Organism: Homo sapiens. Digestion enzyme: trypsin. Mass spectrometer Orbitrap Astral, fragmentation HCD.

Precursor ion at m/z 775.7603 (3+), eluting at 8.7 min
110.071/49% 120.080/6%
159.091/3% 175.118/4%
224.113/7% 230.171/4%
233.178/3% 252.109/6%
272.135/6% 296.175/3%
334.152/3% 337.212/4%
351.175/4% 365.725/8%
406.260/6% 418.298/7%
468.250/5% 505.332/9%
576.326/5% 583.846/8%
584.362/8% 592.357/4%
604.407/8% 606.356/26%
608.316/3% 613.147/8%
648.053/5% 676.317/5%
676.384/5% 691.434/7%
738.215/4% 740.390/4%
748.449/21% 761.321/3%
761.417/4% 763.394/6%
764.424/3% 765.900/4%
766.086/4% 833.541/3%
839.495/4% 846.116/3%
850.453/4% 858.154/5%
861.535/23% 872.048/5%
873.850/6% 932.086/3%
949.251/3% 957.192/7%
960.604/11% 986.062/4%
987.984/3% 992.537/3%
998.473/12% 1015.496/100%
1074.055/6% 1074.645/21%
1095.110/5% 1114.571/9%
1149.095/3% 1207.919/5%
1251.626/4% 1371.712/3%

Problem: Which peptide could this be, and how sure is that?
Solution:
#1 [TMTpro]-TVVSGLVNHVPLEQMQNR, probability 0.99

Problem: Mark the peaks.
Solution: imm(H) 110.071 | y1 175.118 | internal-NH-CO 224.113 | internal-NH 252.109 | y2-NH3 272.135 | internal-VNH 351.175 | b1 406.260 | b2 505.332 | b9^2 606.356 | y5 676.317 | b4 691.434 | b5 748.449 | a6 833.541 | b6 861.535 | b7 960.604 | y8-NH3 998.473 | y8 1015.496 | b8 1074.645 | y9 1114.571 | y10 1251.626

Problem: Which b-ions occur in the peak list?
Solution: b1, b2, b4, b5, b6, b7, b8 and b9.

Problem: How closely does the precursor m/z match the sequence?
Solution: The m/z calculates to 775.7605, so the error is -0.2 ppm.

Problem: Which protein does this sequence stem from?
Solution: Aminoacyl tRNA synthase complex-interacting multifunctional protein 1 (AIMP1, Q12904), residues 188 to 205.